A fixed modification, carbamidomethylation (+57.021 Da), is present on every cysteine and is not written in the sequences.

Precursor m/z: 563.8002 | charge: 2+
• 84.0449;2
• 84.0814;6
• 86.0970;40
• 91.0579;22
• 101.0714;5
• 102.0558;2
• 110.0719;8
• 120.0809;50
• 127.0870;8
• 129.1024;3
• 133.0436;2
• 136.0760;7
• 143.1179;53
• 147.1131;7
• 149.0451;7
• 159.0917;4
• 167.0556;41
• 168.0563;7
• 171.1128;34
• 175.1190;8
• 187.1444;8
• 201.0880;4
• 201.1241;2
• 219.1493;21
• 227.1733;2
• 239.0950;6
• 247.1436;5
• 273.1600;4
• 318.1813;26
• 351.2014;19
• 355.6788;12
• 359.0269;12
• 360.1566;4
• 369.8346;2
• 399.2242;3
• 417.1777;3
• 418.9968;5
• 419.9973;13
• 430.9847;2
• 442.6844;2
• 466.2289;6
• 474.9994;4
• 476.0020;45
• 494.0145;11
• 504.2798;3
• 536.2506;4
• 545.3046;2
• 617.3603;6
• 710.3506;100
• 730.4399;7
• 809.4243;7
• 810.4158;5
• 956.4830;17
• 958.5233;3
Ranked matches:
#1 AVFVPFDGFK - almost certain
Calculated monoisotopic mass: 1125.5859 Da
Backbone bonds with an ion: 6 of 9
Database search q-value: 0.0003
Source protein: UDP-3-O-acyl-N-acetylglucosamine deacetylase (lpxC, P47205)
Ion assignments: 84.0814 immonium K-NH3, 120.0809 immonium F, 129.1024 y1-H2O, 143.1179 a2, 147.1131 y1, 171.1128 b2, 219.1493 internal-VF-CO, 247.1436 internal-VF, 318.1813 b3, 351.2014 y3, 355.6788 y6++, 360.1566 internal-PFD, 417.1777 internal-PFDG, 466.2289 y4, 710.3506 y6, 809.4243 y7, 956.4830 y8

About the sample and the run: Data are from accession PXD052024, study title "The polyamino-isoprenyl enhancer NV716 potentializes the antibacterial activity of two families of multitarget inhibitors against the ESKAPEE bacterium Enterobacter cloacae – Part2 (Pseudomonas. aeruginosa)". Sample: Pseudomonas aeruginosa BWHPSA046. The sample: strain: PAO1; material: total cell lysate; extract: streptavidin enrichment of desthiobiotin-clicked proteins. The proteins were cleaved with trypsin. Run on Q Exactive Plus. The software merged each recognised isotope cluster into one peak at charge 1.